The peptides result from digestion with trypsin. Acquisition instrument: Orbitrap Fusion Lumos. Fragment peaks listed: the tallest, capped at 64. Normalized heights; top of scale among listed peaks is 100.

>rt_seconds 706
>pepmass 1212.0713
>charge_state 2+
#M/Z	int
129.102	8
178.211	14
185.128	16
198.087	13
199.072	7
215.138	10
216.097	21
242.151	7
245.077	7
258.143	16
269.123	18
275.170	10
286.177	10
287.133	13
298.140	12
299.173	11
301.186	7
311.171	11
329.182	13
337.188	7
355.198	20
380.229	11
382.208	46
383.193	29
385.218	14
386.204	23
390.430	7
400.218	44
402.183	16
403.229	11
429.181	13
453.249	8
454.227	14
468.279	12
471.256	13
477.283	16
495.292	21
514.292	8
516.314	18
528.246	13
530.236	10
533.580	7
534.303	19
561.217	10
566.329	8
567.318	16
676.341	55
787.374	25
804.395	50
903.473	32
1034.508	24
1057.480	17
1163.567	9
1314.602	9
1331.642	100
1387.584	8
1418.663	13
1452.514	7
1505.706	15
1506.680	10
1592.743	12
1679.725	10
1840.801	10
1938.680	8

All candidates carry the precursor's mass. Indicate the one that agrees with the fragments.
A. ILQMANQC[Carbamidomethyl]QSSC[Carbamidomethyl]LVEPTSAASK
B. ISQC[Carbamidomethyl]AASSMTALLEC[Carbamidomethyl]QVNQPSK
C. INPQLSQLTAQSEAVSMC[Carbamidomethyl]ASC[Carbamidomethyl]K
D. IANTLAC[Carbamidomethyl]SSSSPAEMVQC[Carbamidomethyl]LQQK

Option D: IANTLAC[Carbamidomethyl]SSSSPAEMVQC[Carbamidomethyl]LQQK. In terms of matched b and y ions, the counts are 0 for A, 1 for B, 2 for C and 15 for D.

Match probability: 0.99
Peak assignments:
- y11, 1331.642
- y5, 676.341
- y6, 804.395
- b4-H2O, 382.208
- b4, 400.218
- y7, 903.473
- b4-NH3, 383.193
- y6-NH3, 787.374
- y8, 1034.508
- y3-NH3, 386.204
- b5-H2O, 495.292
- internal-NT, 216.097
- y4, 516.314
- internal-ANT-H2O, 269.123
- b2, 185.128
- internal-QC[Carbamidomethyl]L, 402.183
- b6-NH3, 567.318
- y2-NH3, 258.143
- y13, 1505.706
- y3-H2O, 385.218
- internal-PAEMV, 528.246
- internal-NTL, 329.182
- internal-NT-H2O, 198.087
- internal-PAEM, 429.181
- y12, 1418.663
- internal-ANT, 287.133
- internal-PAE, 298.140
- y14, 1592.743
- y3, 403.229
- b3, 299.173
- internal-NTL-H2O, 311.171
- internal-TLA, 286.177
- internal-TL, 215.138
- y2, 275.170
- internal-QC[Carbamidomethyl]LQ, 530.236
- y9, 1163.567
- y11-NH3, 1314.602
- b6-H2O, 566.329
- y1-H2O, 129.102
- internal-LQ, 242.151